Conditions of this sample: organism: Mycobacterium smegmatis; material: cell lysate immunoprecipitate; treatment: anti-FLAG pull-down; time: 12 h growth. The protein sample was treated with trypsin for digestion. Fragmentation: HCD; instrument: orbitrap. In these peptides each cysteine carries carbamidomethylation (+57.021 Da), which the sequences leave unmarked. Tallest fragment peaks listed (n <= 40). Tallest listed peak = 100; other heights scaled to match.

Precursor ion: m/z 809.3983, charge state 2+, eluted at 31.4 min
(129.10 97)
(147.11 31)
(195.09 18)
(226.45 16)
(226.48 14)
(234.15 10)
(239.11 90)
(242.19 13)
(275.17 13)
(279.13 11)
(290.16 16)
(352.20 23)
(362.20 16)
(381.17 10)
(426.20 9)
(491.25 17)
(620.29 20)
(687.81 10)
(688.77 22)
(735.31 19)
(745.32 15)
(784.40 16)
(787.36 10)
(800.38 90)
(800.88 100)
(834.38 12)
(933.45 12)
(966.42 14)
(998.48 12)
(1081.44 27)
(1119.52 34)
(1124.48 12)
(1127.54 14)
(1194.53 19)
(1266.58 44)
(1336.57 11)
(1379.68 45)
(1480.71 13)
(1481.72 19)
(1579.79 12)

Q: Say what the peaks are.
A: 129.10 is y1-H2O, 147.11 is y1, 239.11 is b2, 275.17 is y2, 352.20 is b3, 362.20 is y3, 491.25 is y4, 620.29 is y5, 735.31 is y6, 784.40 is b7, 800.38 is prec-H2O²⁺, 800.88 is prec-NH3²⁺, 834.38 is y7, 933.45 is y8, 998.48 is b9, 1119.52 is y10, 1127.54 is b10, 1266.58 is y11, 1379.68 is y12, 1480.71 is y13, 1481.72 is y13 iso1

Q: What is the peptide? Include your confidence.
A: HTIFGEVVDEESQK (confidence 90%)